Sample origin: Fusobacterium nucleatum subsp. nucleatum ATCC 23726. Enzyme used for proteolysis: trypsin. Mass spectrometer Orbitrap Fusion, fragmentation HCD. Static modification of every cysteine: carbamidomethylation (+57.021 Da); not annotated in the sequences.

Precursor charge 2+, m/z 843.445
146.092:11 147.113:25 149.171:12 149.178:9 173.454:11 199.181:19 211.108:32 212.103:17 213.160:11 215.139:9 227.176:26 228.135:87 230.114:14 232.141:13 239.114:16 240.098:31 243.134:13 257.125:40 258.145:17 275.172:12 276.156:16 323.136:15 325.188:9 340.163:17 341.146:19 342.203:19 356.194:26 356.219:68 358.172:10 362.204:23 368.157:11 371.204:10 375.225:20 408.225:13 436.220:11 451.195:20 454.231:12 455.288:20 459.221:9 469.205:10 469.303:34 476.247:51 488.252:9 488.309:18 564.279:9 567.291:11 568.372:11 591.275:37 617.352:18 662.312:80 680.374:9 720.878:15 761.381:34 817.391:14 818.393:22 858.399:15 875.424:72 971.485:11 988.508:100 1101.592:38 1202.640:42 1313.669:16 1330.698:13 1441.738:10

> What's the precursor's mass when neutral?
M = (m/z − 1.00728) × 2 = 1684.875 Da.

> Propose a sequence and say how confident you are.
VQQQTILNVADNSGAK, confident

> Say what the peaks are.
y(1) 147.113
y(3) 275.172
y(4) 362.204
y(5) 476.247
y(6) 591.275
y(7) 662.312
y(8) 761.381
y(9) 875.424
y(10) 988.508
y(11) 1101.592
y(12) 1202.640
y(13) 1330.698
b(2) 228.135
b(3) 356.194
y(3)-NH3 258.145
y(5)-NH3 459.221
y(9)-NH3 858.399
y(10)-NH3 971.485
y(13)-NH3 1313.669
y(14)-NH3 1441.738
y(14)-H2O++ 720.878
b(2)-NH3 211.108
b(5)-H2O 567.291
b(6)-H2O 680.374
int. IL-CO 199.181
int. QT-H2O 212.103
int. TI 215.139
int. IL 227.176
int. QT 230.114
int. QQ 257.125
int. QQT-H2O 340.163
int. QQT 358.172

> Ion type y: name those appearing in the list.
y1, y3, y4, y5, y6, y7, y8, y9, y10, y11, y12 and y13.

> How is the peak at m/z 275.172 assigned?
The peak at m/z 275.172 comes from y(3), that is, the last 3 residues (GAK), charge 1+.

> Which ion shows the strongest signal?
The ion y(10) gives the peak at m/z 988.508; it corresponds to the last 10 residues (LNVADNSGAK), charge 1+.

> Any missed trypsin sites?
No.